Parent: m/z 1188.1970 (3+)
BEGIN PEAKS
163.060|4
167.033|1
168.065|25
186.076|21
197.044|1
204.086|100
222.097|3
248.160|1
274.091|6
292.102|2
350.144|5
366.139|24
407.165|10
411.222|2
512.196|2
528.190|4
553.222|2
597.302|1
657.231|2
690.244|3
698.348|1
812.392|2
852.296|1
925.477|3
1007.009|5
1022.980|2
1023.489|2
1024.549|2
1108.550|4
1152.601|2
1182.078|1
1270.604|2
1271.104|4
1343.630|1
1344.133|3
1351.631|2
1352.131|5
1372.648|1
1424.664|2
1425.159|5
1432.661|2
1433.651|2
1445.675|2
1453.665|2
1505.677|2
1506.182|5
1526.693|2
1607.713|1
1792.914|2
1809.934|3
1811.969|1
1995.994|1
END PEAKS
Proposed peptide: LNDTTLQVLNTWYTK with an N-glycan of about 1753 Da, composition not settled (90%)
Measured neutral mass: 3561.569 Da
Fragment annotation:
248.160: y2
411.222: y3
597.302: y4
698.348: y5
812.392: y6
925.477: y7
1024.549: y8
1152.601: y9
168.065: oxonium HexNAc-2H2O
186.076: oxonium HexNAc-H2O
204.086: oxonium HexNAc
366.139: oxonium HexHexNAc
512.196: oxonium HexHexNAcFuc
528.190: oxonium Hex2HexNAc
1007.009: Y1++
1108.550: Y2++
1270.604: Y4++
1351.631: Y5++
1809.934: Y0
1271.104: Y4++ iso1
1352.131: Y5++ iso1

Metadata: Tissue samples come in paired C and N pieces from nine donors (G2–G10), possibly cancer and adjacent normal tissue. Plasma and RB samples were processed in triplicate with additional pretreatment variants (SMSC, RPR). Proteolysis: trypsin. The fragments were produced by HCD.